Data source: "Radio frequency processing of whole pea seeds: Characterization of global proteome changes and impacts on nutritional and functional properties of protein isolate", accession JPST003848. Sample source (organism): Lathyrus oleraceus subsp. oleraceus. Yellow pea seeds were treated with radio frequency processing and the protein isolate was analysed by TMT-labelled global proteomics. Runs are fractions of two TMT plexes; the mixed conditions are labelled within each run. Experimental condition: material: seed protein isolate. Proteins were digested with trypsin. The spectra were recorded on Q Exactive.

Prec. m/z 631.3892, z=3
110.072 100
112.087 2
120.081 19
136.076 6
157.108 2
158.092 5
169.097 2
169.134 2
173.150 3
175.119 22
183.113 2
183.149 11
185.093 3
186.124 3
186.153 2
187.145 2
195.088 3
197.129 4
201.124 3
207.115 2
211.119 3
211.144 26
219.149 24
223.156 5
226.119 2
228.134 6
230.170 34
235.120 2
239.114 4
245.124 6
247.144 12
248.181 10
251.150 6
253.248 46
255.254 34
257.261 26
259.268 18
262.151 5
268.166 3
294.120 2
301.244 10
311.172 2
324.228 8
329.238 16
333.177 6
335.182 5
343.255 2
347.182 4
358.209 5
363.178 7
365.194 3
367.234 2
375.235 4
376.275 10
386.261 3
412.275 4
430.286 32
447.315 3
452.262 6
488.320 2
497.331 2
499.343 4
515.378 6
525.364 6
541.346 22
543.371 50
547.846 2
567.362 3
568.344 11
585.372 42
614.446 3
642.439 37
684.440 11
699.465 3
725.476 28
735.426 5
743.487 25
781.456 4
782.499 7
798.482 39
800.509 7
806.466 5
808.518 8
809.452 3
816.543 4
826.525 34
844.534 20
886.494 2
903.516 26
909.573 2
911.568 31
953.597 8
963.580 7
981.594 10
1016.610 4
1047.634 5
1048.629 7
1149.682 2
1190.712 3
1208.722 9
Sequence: (+229.16)-VTIVTTHLNVPLISR
Reliability: 99%
Modifications: a TMT 6/10/11-plex tag on the N-terminus | Chemical formula: C83[13C]4H151N22[15N]O23 | Calculated monoisotopic mass: 1891.1458 Da | Precursor mass error: -0.0 ppm | Share of listed intensity explained: 66% | Bonds covered: 14 of 14 | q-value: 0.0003 | Organism: Pisum sativum | Precursor neutral mass: 1891.146 Da | Residues whose order the peaks leave open: none
What each peak is: y1 = 175.119, y2 = 262.151, y3 = 375.235, y4 = 488.320, y5 = 585.372, y6 = 684.440, y7 = 798.482, y8 = 911.568, y9 = 1048.629, y10 = 1149.682, b1 = 329.238, b2 = 430.286, b3 = 543.371, b4 = 642.439, b5 = 743.487, b6 = 844.534, b7 = 981.594, b8(2+) = 547.846, b9 = 1208.722, y1-H2O = 157.108, y1-NH3 = 158.092, y2-NH3 = 245.124, y3-NH3 = 358.209, y5-H2O = 567.362, y5-NH3 = 568.344, y7-NH3 = 781.456, b2-H2O = 412.275, b3-H2O = 525.364, b5-H2O = 725.476, b6-H2O = 826.525, b7-H2O = 963.580, b9-H2O = 1190.712, a1 = 301.244, a3 = 515.378, a4 = 614.446, a6 = 816.543, a7 = 953.597, int(VP-CO) = 169.134, int(VT-H2O) = 183.113, int(PL-CO) = 183.149, int(VP) = 197.129, int(VT) = 201.124, int(TH-CO) = 211.119, int(PL) = 211.144, int(HL-CO) = 223.156, int(LN) = 228.134, int(TH) = 239.114, int(HL) = 251.150, int(NVP) = 311.172, int(PLI) = 324.228, int(HLN) = 365.194, immonium H = 110.072, immonium R-NH3 = 112.087, whole tag = 230.170